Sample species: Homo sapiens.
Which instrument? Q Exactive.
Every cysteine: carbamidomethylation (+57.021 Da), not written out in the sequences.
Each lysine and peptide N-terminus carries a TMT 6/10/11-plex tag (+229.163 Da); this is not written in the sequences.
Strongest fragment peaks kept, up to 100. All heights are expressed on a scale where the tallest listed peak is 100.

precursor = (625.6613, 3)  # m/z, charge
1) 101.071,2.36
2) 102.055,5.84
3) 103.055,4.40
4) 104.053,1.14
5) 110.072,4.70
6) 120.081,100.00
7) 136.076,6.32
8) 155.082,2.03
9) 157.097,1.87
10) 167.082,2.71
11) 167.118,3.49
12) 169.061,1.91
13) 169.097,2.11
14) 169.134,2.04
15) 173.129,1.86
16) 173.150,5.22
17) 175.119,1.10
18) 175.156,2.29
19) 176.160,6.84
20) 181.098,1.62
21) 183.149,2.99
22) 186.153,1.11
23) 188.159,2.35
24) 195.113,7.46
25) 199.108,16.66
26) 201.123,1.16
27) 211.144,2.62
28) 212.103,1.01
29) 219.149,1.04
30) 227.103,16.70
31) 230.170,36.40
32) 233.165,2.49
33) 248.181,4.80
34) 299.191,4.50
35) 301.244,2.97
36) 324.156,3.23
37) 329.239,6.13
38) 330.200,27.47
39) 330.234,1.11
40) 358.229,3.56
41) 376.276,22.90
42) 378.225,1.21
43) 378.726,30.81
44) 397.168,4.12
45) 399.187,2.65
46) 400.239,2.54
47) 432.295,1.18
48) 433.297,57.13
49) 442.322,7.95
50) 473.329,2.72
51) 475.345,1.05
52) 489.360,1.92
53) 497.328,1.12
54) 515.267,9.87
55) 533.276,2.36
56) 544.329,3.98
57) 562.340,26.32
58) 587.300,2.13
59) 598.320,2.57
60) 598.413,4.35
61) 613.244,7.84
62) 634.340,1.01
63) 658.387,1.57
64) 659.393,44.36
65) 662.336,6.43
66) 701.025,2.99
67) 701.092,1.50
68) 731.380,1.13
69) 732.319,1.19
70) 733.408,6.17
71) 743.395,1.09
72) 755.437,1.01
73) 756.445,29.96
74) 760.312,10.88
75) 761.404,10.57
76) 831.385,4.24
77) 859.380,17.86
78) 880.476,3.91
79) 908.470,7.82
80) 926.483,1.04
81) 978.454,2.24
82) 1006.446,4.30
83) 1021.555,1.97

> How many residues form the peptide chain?
It contains 12 residues.

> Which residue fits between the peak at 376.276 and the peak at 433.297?
The interval measures 57.021 and matches glycine (G), residue mass 57.021.

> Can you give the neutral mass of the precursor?
Evaluating 3 × (m/z − 1.00728) gives 1873.962 Da.

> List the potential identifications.
1. S(+79.97)TDFVFIPPEGK | fairly high
2. ST(+79.97)DFVFIPPEGK | very low
Too few site-determining ions to place the modification firmly.

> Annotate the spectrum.
| m/z | ion |
|---|---|
| 102.055 | imm. E |
| 120.081 | imm. F |
| 167.118 | int. PP-CO |
| 183.149 | int. IP-CO |
| 195.113 | int. PP |
| 199.108 | int. PE-CO |
| 211.144 | int. IP |
| 227.103 | int. PE |
| 230.170 | intact tag |
| 324.156 | int. PPE |
| 330.200 | y4++ |
| 376.276 | y1 |
| 378.726 | y5++ |
| 397.168 | b1 |
| 400.239 | b2-H3PO4 |
| 433.297 | y2 |
| 515.267 | b3-H3PO4 |
| 544.329 | y3-H2O |
| 562.340 | y3 |
| 613.244 | b3 |
| 659.393 | y4 |
| 662.336 | b4-H3PO4 |
| 732.319 | a4 |
| 756.445 | y5 |
| 760.312 | b4 |
| 761.404 | b5-H3PO4 |
| 831.385 | a5 |
| 859.380 | b5 |
| 908.470 | b6-H3PO4 |
| 978.454 | a6 |
| 1006.446 | b6 |
| 1021.555 | b7-H3PO4 |